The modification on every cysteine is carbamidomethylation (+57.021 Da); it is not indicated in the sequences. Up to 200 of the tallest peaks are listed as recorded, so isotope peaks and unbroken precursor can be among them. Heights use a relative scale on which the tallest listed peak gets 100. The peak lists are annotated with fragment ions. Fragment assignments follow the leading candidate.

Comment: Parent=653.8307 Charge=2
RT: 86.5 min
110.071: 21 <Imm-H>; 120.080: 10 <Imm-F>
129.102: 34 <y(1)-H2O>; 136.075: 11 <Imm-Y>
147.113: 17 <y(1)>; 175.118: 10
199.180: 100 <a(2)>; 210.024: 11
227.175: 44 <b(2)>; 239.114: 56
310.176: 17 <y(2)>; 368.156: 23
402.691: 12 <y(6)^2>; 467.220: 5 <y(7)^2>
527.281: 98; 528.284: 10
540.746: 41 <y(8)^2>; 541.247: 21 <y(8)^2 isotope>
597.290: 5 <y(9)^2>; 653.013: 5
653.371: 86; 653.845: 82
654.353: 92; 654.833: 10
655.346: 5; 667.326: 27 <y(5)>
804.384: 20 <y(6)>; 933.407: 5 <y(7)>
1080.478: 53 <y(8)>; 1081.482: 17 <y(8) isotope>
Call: LIFEHGYHYK (99%)
Mods: none | Theoretical neutral mass: 1305.6506 Da | Precursor error: -2.9 ppm | Intensity explained: 49% | Bond coverage: 7 of 9 | From protein: Helicase HerA central domain-containing protein (PP_4448, Q88EL4) | Residues: 413-422 | Residues the ladder does not order: G6-H8

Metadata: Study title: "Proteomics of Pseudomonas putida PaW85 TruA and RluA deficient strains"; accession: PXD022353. The analysed material came from Pseudomonas putida KT2440. Conditions of this sample: strain: PaW85 (KT2440 isogenic); material: whole cells; genotype: truA deletion; medium: M9 glucose + casamino acids; time: mid-log phase. Protease for the digest: trypsin. Spectra were acquired on LTQ Orbitrap XL.